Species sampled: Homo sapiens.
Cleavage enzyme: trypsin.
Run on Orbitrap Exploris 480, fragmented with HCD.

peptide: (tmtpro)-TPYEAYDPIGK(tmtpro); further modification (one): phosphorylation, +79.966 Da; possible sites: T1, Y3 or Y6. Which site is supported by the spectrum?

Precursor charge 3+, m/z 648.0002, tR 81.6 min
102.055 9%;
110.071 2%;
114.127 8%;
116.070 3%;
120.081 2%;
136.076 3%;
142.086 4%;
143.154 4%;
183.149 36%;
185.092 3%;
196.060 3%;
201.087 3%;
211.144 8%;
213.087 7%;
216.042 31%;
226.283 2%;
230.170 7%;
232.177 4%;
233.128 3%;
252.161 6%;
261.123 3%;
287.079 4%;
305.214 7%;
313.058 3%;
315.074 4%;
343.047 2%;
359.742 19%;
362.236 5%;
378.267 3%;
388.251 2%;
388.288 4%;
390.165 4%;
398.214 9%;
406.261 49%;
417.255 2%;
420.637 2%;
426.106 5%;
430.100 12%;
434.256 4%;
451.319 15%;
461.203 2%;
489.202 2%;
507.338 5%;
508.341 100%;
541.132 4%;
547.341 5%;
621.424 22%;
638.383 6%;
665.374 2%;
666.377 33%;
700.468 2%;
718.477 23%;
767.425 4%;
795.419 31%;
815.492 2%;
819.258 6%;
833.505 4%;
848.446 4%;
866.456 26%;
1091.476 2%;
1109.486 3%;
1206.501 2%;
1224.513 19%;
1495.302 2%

Site assignment: Y6 ((tmtpro)-TPYEAY(ph)DPIGK(tmtpro)). The modification must be on Y6, not on Y3, to fit b3 at 666.377, b4 at 795.419 and b5 at 866.456. Placement on Y6 fits b1 at 406.261, b3 at 666.377 and b4 at 795.419; placement on T1 does not.

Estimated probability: 0.99
Identified fragments: y1 +K(tmtpro) at 451.319, y2 +G at 508.341, y3 +I at 621.424, y4 +P at 718.477, y4^2+ at 359.742, y5 +D at 833.505, y5^2+ at 417.255, b1 +(tmtpro)-T at 406.261, b3 +PY at 666.377, b4 +E at 795.419, b5 +A at 866.456, b6 +Y(ph) at 1109.486, b7 +D at 1224.513, y4-18 at 700.468, y5-18 at 815.492, b5-18 at 848.446, b6-18 at 1091.476, b7-18 at 1206.501, a1 at 378.267, a3 at 638.383, a4 at 767.425, int. PI-28 at 183.149, int. DP-28 at 185.092, int. EA at 201.087, int. PI at 211.144, int. DP at 213.087, int. PY-28 at 233.128, int. PY at 261.123, int. AY(ph)-28 at 287.079, int. AY(ph) at 315.074, int. PYE at 390.165, int. AY(ph)D at 430.100, int. PYEA at 461.203, int. PYEAY(ph)D at 819.258, immonium E at 102.055, immonium Y at 136.076, immonium Y(ph) at 216.042, whole tag at 305.214